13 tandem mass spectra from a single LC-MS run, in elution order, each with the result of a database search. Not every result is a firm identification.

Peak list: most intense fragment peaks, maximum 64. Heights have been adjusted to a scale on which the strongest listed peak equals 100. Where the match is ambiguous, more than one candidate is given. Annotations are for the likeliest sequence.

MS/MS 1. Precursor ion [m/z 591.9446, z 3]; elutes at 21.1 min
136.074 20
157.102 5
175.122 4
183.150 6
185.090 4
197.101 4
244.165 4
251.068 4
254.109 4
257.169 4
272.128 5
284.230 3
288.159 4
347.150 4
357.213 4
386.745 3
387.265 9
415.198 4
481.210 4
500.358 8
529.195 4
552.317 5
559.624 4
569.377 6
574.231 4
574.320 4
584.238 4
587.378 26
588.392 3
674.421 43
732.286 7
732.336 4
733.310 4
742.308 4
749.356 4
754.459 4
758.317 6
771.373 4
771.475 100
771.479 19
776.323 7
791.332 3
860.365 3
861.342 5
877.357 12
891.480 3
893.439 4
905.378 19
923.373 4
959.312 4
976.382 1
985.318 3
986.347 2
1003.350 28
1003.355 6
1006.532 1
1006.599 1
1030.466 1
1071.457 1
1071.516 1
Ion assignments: y1 at 175.122, y3 at 387.265, y4 at 500.358, y5 at 587.378, y6 at 674.421, y7 at 771.475, b9 at 1003.350, y5-H2O at 569.377, y7-NH3 at 754.459, b8-H3PO4 at 776.323, b9-H3PO4 at 905.378, b14-NH3^2+ at 742.308, immonium Y at 136.074
Putative peptide: GGYGRDS[+79.9663]TEPSSLLVR
P(correct): 0.45
Other contenders: GGYGRDST[+79.9663]EPSSLLVR - 0.45
Neutral mass: 1772.812 Da

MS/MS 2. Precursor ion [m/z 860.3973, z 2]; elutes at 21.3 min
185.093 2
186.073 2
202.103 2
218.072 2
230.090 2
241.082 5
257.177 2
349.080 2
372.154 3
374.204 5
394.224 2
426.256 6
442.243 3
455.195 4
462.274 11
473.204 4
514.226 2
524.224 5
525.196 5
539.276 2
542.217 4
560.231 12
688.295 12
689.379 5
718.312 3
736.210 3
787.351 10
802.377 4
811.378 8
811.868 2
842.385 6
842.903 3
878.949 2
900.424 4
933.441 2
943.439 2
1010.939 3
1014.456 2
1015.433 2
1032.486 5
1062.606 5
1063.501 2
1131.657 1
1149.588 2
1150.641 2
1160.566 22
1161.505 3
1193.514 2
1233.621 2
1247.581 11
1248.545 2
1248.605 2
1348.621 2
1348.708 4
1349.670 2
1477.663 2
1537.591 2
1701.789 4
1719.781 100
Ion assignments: y4 at 514.226, y6 at 688.295, y7 at 787.351, y9 at 1063.501, y10 at 1160.566, y11 at 1247.581, y12 at 1348.621, y13 at 1477.663, b4 at 372.154, b5 at 473.204, b6 at 560.231, b9 at 933.441, b10 at 1032.486, y7-H3PO4 at 689.379, b5-H2O at 455.195, b6-H2O at 542.217, parent at 1719.781, internal PYL at 374.204
Putative peptide: GGQETSPYLVSSSS[+79.9663]LK
P(correct): 0.50
Other contenders: GGQETSPYLVSSS[+79.9663]SLK - 0.40
Neutral mass: 1718.780 Da

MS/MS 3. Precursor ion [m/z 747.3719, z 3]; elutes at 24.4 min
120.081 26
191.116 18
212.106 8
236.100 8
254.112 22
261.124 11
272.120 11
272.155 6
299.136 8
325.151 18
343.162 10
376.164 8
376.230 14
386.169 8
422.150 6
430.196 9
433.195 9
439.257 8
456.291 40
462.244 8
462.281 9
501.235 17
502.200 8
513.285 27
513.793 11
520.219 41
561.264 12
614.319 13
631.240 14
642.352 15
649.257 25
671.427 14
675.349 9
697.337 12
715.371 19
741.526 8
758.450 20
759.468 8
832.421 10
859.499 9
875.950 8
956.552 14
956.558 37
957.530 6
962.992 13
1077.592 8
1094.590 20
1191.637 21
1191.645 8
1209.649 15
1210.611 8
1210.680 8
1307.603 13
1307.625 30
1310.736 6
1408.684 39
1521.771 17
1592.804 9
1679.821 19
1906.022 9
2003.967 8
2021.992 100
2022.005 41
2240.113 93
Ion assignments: y4 at 456.291, y6 at 671.427, y7 at 758.450, y8 at 859.499, y9 at 956.552, y12 at 1307.625, y13 at 1408.684, y14 at 1521.771, y15 at 1592.804, y16 at 1679.821, y17^2+ at 875.950, y20 at 2021.992, b6 at 561.264, b9 at 832.421, y10-H3PO4^2+ at 513.285, y12-H3PO4 at 1209.649, y20-H2O at 2003.967, a2 at 191.116, internal PSSA at 343.162, internal PSSAS at 430.196, immonium F at 120.081
Putative peptide: AFPSSASAITPSS[+79.9663]PTSSKPALR
P(correct): 0.95
Other contenders: none close
Molecular formula: C94H155N26O35P
Precursor error: +2.4 ppm
Explained intensity: 41%
Neutral mass: 2239.094 Da
Order not fixed by the main ion series: A1-F2, P3-S5, P11-S13, S17-K18, P19-R22

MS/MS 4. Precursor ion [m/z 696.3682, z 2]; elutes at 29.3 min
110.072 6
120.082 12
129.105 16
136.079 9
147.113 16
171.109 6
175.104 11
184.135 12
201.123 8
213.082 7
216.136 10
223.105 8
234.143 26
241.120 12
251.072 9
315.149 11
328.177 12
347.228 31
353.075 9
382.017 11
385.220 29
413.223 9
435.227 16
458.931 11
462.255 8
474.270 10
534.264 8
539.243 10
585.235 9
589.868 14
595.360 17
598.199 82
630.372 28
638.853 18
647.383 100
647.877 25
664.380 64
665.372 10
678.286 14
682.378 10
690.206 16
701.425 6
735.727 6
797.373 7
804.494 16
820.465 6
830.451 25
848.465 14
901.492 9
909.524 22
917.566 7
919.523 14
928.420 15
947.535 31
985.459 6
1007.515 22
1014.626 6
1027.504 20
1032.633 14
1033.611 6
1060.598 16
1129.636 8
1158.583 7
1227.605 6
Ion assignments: y1 at 147.113, y2 at 234.143, y3 at 347.228, y6 at 630.372, y7 at 797.373, y9 at 1007.515, y11^2+ at 638.853, b3 at 385.220, b5 at 595.360, b10 at 1158.583, y2-H2O at 216.136, y9-H3PO4 at 909.524, y11-H3PO4^2+ at 589.868, b6-H3PO4 at 664.380, b8-H3PO4 at 848.465, b8-H2O at 928.420, b9-H3PO4 at 947.535, b9-H2O at 1027.504, b9-H3PO4^2+ at 474.270, b10-H3PO4 at 1060.598, b11-H2O at 1227.605, a2 at 201.123, parent-H3PO4^2+ at 647.383
Putative peptide: DLRPIS[+79.9663]PSVISK
P(correct): 0.95
Other contenders: DLRPISPS[+79.9663]VISK - 0.05
Molecular formula: C58H103N16O21P
Precursor error: -0.2 ppm
Explained intensity: 51%
Neutral mass: 1390.722 Da
Order not fixed by the main ion series: L2-R3, P4-I5, P7-V9

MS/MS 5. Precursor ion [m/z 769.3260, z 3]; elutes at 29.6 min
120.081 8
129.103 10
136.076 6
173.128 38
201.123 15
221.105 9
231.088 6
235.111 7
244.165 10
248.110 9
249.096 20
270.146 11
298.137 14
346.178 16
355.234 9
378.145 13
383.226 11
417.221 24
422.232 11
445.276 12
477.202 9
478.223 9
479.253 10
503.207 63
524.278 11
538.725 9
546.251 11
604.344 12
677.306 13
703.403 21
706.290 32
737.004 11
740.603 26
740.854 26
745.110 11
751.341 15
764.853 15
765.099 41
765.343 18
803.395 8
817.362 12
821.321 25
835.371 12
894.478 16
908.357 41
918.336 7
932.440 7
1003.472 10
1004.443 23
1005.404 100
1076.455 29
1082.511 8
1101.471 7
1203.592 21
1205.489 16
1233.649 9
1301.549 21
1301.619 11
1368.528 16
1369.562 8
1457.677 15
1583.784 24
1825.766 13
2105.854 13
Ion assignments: y3 at 346.178, y4 at 417.221, y6 at 706.290, y7 at 821.321, y8 at 908.357, y9 at 1005.404, y9^2+ at 503.207, y10 at 1076.455, y10^2+ at 538.725, y11 at 1205.489, y12 at 1368.528, y16 at 1825.766, y18 at 2105.854, b2 at 201.123, b9 at 1101.471, b11 at 1301.549, y18-H3PO4^2+ at 1004.443, b3-H3PO4 at 270.146, b4-H3PO4 at 383.226, b11-H3PO4 at 1203.592, a2 at 173.128, internal EAP at 298.137, immonium Y at 136.076
Putative peptide: TVS[+79.9663]IDVDKYEAPSDC[+57.0215]EAGNR
P(correct): 0.99
Other contenders: none close
Molecular formula: C91H145N26O40PS
Precursor error: -0.3 ppm
Explained intensity: 52%
Neutral mass: 2304.956 Da
Order not fixed by the main ion series: T1-V2, S3-I4, D5-K8, C15-E16, G18-R20

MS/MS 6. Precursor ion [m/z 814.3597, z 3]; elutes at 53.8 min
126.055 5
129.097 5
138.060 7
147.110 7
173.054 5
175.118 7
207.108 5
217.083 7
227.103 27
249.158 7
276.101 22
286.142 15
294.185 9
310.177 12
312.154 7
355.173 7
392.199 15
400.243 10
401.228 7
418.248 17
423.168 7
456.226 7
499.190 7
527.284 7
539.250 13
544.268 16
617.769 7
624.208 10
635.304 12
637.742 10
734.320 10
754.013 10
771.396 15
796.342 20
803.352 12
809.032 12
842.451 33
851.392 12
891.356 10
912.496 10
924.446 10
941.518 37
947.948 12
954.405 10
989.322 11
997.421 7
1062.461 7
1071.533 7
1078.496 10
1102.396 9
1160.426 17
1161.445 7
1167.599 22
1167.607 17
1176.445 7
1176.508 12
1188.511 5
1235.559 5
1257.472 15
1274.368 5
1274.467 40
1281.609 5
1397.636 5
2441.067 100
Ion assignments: y2 at 310.177, y4 at 544.268, y6 at 771.396, y7 at 842.451, y8 at 941.518, y10 at 1167.607, b2 at 173.054, b3 at 286.142, b10 at 1160.426, b11 at 1274.467, b11^2+ at 637.742, y17-H3PO4^2+ at 947.948, b10-H3PO4 at 1062.461, b11-H3PO4 at 1176.508, parent at 2441.067
Putative peptide: GDIYS[+79.9663]DSRADNPEVANIYAYK
P(correct): 0.60
Other contenders: GDIYSDS[+79.9663]RADNPEVANIYAYK - 0.40
Neutral mass: 2440.057 Da

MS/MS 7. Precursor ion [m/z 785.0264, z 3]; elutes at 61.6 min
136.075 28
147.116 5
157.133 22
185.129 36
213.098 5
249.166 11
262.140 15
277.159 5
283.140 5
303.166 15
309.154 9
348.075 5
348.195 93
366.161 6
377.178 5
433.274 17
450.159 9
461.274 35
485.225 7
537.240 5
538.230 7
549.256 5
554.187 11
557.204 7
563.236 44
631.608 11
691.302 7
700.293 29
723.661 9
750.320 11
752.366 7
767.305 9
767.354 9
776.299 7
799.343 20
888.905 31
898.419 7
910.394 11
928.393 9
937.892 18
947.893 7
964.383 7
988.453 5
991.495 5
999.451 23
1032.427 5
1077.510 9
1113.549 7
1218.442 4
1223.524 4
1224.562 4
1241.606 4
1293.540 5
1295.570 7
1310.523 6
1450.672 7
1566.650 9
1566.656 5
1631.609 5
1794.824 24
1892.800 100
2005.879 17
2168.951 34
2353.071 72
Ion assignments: y1 at 147.116, y2 at 262.140, y5 at 563.236, y6 at 700.293, y7 at 799.343, y8 at 928.393, y9 at 999.451, y14 at 1566.650, y17 at 1892.800, y18 at 2005.879, y19 at 2168.951, b2 at 185.129, b3 at 348.195, b4 at 461.274, y8-H2O at 910.394, y11-NH3 at 1224.562, y17-H3PO4 at 1794.824, y17-H2O^2+ at 937.892, b11-H2O at 1223.524, a2 at 157.133, parent-H3PO4^3+ at 752.366, parent at 2353.071, internal IY at 277.159, immonium Y at 136.075
Putative peptide: AIYLPTQGTS[+79.9663]ELAEVHGEDDK
P(correct): 0.65
Other contenders: AIYLPTQGT[+79.9663]SELAEVHGEDDK - 0.25; AIYLPT[+79.9663]QGTSELAEVHGEDDK - 0.05
Neutral mass: 2352.057 Da

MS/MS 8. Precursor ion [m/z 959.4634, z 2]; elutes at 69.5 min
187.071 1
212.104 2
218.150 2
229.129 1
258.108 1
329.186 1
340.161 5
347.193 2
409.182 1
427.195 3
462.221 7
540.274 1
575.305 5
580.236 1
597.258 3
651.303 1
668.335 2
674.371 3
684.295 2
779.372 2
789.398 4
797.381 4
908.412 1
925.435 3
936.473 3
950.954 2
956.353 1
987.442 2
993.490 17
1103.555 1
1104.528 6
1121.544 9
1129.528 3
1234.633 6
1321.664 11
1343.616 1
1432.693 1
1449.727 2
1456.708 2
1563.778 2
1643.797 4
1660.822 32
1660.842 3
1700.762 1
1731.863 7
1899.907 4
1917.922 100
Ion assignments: y2 at 218.150, y3 at 347.193, y4 at 462.221, y5 at 575.305, y6 at 674.371, y7 at 789.398, y8 at 936.473, y9 at 993.490, y10 at 1121.544, y11 at 1234.633, y12 at 1321.664, y13 at 1449.727, y14 at 1563.778, y15 at 1660.822, y16 at 1731.863, b2 at 187.071, b3 at 258.108, b6 at 597.258, b7 at 684.295, b8 at 797.381, b9 at 925.435, b11 at 1129.528, b13 at 1343.616, b14 at 1456.708, b16 at 1700.762, y3-H2O at 329.186, y10-NH3 at 1104.528, y13-NH3 at 1432.693, y15-NH3 at 1643.797, b6-NH3 at 580.236, b8-H2O at 779.372, b9-NH3 at 908.412, parent-NH3^2+ at 950.954, parent at 1917.922, internal PN at 212.104, internal PNQ at 340.161, internal PNQS at 427.195, internal PNQSL at 540.274, internal PNQSLQ at 668.335
Putative peptide: DAAPNQSLQGFDVIDEAK
P(correct): 0.99
Other contenders: none close
Molecular formula: C82H128N22O31
Precursor error: +0.3 ppm
Explained intensity: 95%
Neutral mass: 1916.912 Da
Order not fixed by the main ion series: D1-A2, A17-K18

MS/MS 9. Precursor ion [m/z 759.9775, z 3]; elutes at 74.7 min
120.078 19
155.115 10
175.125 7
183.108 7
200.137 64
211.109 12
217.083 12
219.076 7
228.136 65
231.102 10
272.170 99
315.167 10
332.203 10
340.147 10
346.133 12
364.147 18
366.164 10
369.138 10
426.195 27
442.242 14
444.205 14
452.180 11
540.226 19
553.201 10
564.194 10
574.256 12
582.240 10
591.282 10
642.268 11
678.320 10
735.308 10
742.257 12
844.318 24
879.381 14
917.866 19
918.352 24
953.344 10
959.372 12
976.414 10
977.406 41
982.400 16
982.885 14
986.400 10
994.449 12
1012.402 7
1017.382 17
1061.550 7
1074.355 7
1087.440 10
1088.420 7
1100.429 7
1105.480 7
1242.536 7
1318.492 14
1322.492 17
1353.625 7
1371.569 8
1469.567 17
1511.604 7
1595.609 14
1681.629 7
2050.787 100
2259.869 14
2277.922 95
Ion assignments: y2 at 272.170, y4 at 540.226, y12 at 1322.492, y13 at 1469.567, y15^2+ at 844.318, y16^2+ at 917.866, y18 at 2050.787, b2 at 228.136, b3 at 315.167, b4 at 444.205, b5 at 591.282, b6 at 678.320, y4-H3PO4 at 442.242, y8-NH3^2+ at 452.180, y9-H2O at 959.372, y10-H3PO4 at 994.449, y13-H3PO4 at 1371.569, y18-NH3^2+ at 1017.382, b2-NH3 at 211.109, b4-H2O at 426.195, b5-NH3 at 574.256, a2 at 200.137, parent at 2277.922, internal SE at 217.083
Putative peptide: NLSEFSMFTEDGGEGHST[+79.9663]PR
P(correct): 0.80
Other contenders: NLSEFSMFTEDGGEGHS[+79.9663]TPR - 0.20
Neutral mass: 2276.911 Da

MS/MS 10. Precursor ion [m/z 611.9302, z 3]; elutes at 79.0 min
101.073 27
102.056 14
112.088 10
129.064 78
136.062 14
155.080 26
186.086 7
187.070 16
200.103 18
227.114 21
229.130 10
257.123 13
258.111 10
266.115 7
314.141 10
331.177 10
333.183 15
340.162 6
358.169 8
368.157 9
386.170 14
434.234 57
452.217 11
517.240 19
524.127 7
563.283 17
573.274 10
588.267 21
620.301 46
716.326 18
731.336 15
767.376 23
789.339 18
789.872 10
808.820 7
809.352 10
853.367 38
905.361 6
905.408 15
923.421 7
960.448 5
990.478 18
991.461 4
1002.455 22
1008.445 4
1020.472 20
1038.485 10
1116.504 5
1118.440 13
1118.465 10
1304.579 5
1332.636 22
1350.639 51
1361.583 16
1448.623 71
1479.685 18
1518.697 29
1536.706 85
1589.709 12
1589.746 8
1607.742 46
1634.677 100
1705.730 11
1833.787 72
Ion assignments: y3 at 333.183, y4 at 434.234, y5 at 563.283, y6 at 620.301, y7 at 767.376, y10 at 1118.440, y12 at 1361.583, y13 at 1448.623, y14^2+ at 789.339, y15 at 1634.677, y16 at 1705.730, y16^2+ at 853.367, b2 at 129.064, b3 at 200.103, b4 at 257.123, b5 at 386.170, b8 at 716.326, y9-H3PO4 at 923.421, y10-H3PO4 at 1020.472, y13-H3PO4 at 1350.639, y14-H3PO4 at 1479.685, y15-H3PO4 at 1536.706, y16-H3PO4 at 1607.742, b5-H2O at 368.157, b12-H3PO4 at 1116.504, a2 at 101.073, a4 at 229.130, parent at 1833.787, internal GE at 187.070, immonium E at 102.056, immonium R-NH3 at 112.088
Putative peptide: GAAGESSRPSS[+79.9663]FGETTGR
P(correct): 0.50
Other contenders: GAAGESSRPS[+79.9663]SFGETTGR - 0.40; GAAGESS[+79.9663]RPSSFGETTGR - 0.05
Neutral mass: 1832.769 Da

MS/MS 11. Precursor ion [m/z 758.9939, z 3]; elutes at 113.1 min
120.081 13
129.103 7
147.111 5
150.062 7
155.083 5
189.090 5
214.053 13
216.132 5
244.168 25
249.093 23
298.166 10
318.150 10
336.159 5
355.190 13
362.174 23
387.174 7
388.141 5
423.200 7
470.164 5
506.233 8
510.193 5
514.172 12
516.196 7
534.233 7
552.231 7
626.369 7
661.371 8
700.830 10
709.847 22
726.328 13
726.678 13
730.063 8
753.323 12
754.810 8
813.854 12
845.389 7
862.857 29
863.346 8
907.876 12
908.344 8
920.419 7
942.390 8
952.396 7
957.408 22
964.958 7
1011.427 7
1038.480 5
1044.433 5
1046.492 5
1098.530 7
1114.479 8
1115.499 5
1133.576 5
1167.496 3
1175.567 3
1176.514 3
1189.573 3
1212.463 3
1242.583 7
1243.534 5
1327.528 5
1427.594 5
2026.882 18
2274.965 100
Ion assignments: y1 at 147.111, y2 at 244.168, y10 at 1212.463, y12 at 1427.594, y16^2+ at 907.876, y17^2+ at 957.408, y18 at 2026.882, b2 at 249.093, b3 at 362.174, y1-H2O at 129.103, y10-H3PO4 at 1114.479, y11-H3PO4 at 1242.583, y13-H3PO4^2+ at 700.830, y18-H3PO4^2+ at 964.958, y19-H3PO4^2+ at 1038.480, b10-NH3 at 1046.492, b12-H2O at 1327.528, b16-H3PO4^2+ at 845.389, parent-H3PO4^3+ at 726.328, parent-NH3^3+ at 753.323, parent at 2274.965
Putative peptide: TM[+15.9949]LVSNDASKS[+79.9663]DEEAIDEPK
P(correct): 0.98
Other contenders: none close
Molecular formula: C89H148N23O42PS
Precursor error: -0.5 ppm
Explained intensity: 48%
Neutral mass: 2273.960 Da
Order not fixed by the main ion series: T1-M2, S5-A8, S9-K10, S11-E18

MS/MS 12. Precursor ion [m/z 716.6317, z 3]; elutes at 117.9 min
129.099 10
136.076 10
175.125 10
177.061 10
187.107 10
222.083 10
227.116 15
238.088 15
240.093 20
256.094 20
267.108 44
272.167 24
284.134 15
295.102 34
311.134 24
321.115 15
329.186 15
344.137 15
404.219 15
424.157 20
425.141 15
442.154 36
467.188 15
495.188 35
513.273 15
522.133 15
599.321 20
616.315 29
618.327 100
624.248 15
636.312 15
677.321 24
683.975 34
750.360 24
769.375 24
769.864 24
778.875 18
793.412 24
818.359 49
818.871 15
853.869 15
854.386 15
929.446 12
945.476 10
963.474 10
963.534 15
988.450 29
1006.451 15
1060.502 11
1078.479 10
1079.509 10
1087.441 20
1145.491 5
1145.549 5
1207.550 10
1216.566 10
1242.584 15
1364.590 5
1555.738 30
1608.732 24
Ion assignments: y5 at 599.321, y7 at 793.412, y15^2+ at 818.359, y16^2+ at 853.869, b3 at 256.094, b5 at 442.154, b4-H2O at 295.102, b6-H2O at 495.188, parent-H3PO4^3+ at 683.975, immonium Y at 136.076
Putative peptide: [-17.0265]-QGSGEAGGY[+79.9663]AEDGIGHHVTSR
P(correct): 0.90
Other contenders: none close
Molecular formula: C85H127N28O36P
Precursor error: +1.3 ppm
Explained intensity: 24%
Neutral mass: 2146.873 Da
Order not fixed by the main ion series: Q1-S3, G4-E5, G7-I14, G15-H16, H17-R21

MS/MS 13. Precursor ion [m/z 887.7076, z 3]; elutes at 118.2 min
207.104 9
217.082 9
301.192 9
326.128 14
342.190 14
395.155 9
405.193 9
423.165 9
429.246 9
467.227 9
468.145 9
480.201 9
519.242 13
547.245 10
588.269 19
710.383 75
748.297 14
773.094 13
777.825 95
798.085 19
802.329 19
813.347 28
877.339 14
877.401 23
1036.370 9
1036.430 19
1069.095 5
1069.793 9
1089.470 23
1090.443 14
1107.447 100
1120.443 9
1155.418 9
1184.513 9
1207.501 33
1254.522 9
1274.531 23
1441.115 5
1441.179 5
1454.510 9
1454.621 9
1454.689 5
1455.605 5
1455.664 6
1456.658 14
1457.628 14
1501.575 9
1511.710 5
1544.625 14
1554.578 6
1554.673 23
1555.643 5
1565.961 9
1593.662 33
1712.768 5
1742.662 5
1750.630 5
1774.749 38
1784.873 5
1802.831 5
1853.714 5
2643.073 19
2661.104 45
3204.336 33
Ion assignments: y3 at 301.192, y5 at 429.246, y8 at 710.383, y13 at 1207.501, y16 at 1554.673, y16^2+ at 777.825, y17^2+ at 813.347, b3 at 423.165, b12 at 1036.430, b13 at 1107.447, b16 at 1454.621, y16-H3PO4 at 1456.658, b13-NH3 at 1090.443, b15-NH3 at 1274.531, b21-H3PO4 at 1853.714, parent at 2661.104, internal TD at 217.082, internal PPSGAG at 467.227
Putative peptide: MYQGGAGGGEGAAPSYGGTDS[+79.9663]PPSGAGPK
P(correct): 0.70
Other contenders: MYQGGAGGGEGAAPSYGGT[+79.9663]DSPPSGAGPK - 0.20
Neutral mass: 2660.101 Da

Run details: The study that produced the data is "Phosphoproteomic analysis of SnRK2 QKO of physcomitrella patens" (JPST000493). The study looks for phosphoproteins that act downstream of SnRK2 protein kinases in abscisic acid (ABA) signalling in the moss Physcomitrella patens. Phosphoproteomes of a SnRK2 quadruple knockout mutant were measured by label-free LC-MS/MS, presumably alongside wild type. The sample: organism: Physcomitrella patens. Proteins were subjected to digestion with trypsin. The mass spectrometer was TripleTOF 5600.